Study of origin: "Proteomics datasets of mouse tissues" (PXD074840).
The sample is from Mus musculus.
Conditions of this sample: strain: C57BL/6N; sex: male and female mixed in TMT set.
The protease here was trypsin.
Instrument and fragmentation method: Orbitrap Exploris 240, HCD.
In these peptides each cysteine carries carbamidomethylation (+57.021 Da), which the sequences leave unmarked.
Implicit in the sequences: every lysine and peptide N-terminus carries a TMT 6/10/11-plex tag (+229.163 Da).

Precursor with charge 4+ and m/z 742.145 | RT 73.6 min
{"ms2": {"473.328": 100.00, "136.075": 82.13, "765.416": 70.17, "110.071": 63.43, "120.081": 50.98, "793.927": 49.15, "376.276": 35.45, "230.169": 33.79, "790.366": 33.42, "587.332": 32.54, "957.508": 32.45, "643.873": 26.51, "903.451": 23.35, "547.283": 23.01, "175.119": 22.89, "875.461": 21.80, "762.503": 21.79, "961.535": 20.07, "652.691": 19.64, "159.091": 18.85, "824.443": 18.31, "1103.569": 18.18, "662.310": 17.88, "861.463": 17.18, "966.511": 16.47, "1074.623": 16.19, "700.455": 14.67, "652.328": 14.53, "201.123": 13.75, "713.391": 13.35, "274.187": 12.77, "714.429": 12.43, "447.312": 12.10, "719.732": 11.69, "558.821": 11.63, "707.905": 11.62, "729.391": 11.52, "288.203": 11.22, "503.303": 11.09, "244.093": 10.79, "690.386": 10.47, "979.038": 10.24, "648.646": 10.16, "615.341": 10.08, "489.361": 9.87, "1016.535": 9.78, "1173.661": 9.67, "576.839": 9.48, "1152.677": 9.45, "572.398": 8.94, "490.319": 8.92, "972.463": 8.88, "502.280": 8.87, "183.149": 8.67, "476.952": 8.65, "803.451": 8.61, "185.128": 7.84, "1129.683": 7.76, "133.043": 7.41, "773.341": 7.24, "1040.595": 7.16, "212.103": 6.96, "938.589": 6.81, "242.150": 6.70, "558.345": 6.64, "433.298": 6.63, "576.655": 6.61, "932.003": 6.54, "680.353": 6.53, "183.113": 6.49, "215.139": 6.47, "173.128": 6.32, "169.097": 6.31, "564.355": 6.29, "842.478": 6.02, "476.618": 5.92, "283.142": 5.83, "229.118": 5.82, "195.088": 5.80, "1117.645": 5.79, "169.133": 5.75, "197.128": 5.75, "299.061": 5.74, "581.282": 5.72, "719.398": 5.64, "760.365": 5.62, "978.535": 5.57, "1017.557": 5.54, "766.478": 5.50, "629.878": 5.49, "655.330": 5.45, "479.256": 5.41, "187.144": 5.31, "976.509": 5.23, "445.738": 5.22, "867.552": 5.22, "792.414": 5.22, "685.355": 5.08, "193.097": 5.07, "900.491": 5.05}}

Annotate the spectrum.
175.119 is y1 | 274.187 is y2 | 547.283 is y5 | 662.310 is y6 | 790.366 is y7 | 903.451 is y8 | 1016.535 is y9 | 1103.569 is y10 | 615.341 is b3 | 445.738 is b5^2 | 502.280 is b6^2 | 558.821 is b7^2 | 1173.661 is b8 | 587.332 is b8^2 | 643.873 is b9^2 | 707.905 is b10^2 | 765.416 is b11^2 | 793.927 is b12^2 | 875.461 is b13^2 | 932.003 is b14^2 | 773.341 is y7-17 | 242.150 is b2-17^2 | 966.511 is b15-18^2 | 120.081 is immonium F | 136.075 is immonium Y | 230.169 is intact tag

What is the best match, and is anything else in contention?
RNDFQLIGIQDGYLSLLQDSGEVR [high, 99%]

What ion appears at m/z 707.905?
The peak at m/z 707.905 is b10^2: the first 10 residues (RNDFQLIGIQ), charge 2+.

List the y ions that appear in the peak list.
y1, y2, y5, y6, y7, y8, y9 and y10.

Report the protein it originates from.
Eukaryotic translation initiation factor 5A-1 (Eif5a, P63242), residues 86 to 109.